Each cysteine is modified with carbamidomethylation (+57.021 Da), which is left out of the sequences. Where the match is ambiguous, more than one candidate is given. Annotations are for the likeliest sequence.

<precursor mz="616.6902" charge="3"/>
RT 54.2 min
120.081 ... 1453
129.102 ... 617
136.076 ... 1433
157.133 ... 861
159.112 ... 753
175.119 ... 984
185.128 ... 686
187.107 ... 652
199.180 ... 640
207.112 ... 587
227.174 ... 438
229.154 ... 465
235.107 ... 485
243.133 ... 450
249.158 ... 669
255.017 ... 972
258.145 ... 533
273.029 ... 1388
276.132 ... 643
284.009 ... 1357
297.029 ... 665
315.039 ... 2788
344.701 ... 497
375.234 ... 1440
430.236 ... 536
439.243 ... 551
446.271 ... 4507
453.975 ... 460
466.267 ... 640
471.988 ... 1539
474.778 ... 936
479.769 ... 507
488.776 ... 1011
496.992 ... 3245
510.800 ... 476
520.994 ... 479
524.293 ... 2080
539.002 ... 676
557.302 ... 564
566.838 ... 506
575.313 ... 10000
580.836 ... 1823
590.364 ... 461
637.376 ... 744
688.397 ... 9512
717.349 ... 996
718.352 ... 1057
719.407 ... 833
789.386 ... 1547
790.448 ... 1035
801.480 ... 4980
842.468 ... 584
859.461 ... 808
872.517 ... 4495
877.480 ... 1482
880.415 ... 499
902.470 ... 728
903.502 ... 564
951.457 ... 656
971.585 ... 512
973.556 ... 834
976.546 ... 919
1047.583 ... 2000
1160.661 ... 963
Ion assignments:
175.119  y1 +R
375.234  y3 +SL
446.271  y4 +A
575.313  y5 +E
688.397  y6 +L
344.701  y6++
801.480  y7 +L
872.517  y8 +A
971.585  y9 +V
129.102  b2++ +KK
590.364  b5 +VSF
719.407  b6 +E
790.448  b7 +A
877.480  b8 +S
439.243  b8++
976.546  b9 +V
488.776  b9++
1047.583  b10 +A
524.293  b10++
1160.661  b11 +L
580.836  b11++
637.376  b12++ +L
557.302  y5-H2O
859.461  b8-H2O
430.236  b8-H2O++
479.769  b9-H2O++
157.133  internal AL-CO
159.112  internal VS-CO
185.128  internal AL
187.107  internal VS
199.180  internal LL-CO
207.112  internal SF-CO
227.174  internal LL
235.107  internal SF
243.133  internal LE
258.145  internal ASV
120.081  immonium F
What it could be:
* KKVSFEASVALLEASLR, 0.99
Modifications: none; Molecular formula: C83H142N22O25; Theoretical neutral mass: 1847.0516 Da; Error: -1.6 ppm; Intensity explained: 70%; Cleavages seen: 12 of 16; Protein's organism: Homo sapiens; Observed mass: 1847.049 Da

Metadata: Organism of origin: Homo sapiens. Digestion was done with trypsin. Frag. method: HCD.